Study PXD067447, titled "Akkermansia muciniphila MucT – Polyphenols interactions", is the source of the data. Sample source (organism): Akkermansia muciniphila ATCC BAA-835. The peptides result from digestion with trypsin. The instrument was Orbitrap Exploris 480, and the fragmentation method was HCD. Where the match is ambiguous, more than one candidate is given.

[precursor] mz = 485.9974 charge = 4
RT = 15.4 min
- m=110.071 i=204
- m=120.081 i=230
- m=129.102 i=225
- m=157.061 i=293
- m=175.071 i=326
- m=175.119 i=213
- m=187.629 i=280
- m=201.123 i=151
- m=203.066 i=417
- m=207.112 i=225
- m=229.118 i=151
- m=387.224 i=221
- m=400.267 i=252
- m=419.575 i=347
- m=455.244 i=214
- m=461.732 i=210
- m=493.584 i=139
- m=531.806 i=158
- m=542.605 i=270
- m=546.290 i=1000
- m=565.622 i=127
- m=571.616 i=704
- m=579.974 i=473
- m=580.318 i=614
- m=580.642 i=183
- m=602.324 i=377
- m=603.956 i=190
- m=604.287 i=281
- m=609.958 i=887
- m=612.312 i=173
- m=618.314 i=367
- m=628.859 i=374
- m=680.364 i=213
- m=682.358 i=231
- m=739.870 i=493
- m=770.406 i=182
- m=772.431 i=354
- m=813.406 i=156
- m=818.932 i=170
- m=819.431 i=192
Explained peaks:
y1 +R: 175.119
y3 +KP: 400.267
y5 +SD: 602.324
y7 +GL: 772.431
y8²⁺ +H: 455.244
y13²⁺: 770.406
y14²⁺ +P: 818.932
y14³⁺: 546.290
y15³⁺ +T: 579.974
y16³⁺ +D: 618.314
b2 +SD: 203.066
a2: 175.071
Imm-H: 110.071
y14²⁺ M+1: 819.431
Peptide: SDTPTIREMHGLSDKPR picked at isotope +1
Certainty: 90%
Alternative assignments: LDSFDKNRFAEEDAKR (5%)
The fragments do not clearly separate these candidates.
Matched intensity: 39%; Bonds covered: 9 of 16; Residues the ladder does not order: T5-M9, G11-L12, S13-D14, K15-P16